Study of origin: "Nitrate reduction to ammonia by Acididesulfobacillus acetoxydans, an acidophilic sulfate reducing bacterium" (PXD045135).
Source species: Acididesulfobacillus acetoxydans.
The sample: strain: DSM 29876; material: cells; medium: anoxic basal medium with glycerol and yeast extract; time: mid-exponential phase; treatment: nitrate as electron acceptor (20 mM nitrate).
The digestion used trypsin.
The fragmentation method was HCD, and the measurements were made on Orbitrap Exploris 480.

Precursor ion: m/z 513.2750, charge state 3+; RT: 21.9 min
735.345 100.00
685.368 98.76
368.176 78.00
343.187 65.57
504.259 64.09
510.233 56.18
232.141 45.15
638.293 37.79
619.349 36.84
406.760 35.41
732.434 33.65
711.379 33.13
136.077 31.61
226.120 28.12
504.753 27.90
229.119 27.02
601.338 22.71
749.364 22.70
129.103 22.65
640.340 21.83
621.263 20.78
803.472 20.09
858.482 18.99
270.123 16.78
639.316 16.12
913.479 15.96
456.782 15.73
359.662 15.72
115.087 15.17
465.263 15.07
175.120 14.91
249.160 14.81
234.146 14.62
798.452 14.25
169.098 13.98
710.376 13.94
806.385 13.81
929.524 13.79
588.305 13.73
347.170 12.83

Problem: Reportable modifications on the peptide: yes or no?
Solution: No.

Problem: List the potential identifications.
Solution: {"KLFETIAPQYDGR": 0.99}

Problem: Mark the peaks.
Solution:
175.120: y1
232.141: y2
347.170: y3
510.233: y4
638.293: y5
735.345: y6
368.176: y6 2+
806.385: y7
619.349: b5
732.434: b6
803.472: b7
621.263: y5-NH3
359.662: y6-NH3 2+
601.338: b5-H2O
169.098: internal-AP
226.120: internal-PQ
136.077: Imm-Y

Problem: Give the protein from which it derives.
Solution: Large ribosomal subunit protein bL17 (rplQ, A0A8S0W6V1), residues 74 to 86.

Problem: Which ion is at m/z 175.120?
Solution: The ion y1 gives the peak at m/z 175.120; it corresponds to the last residue (R), charge 1+.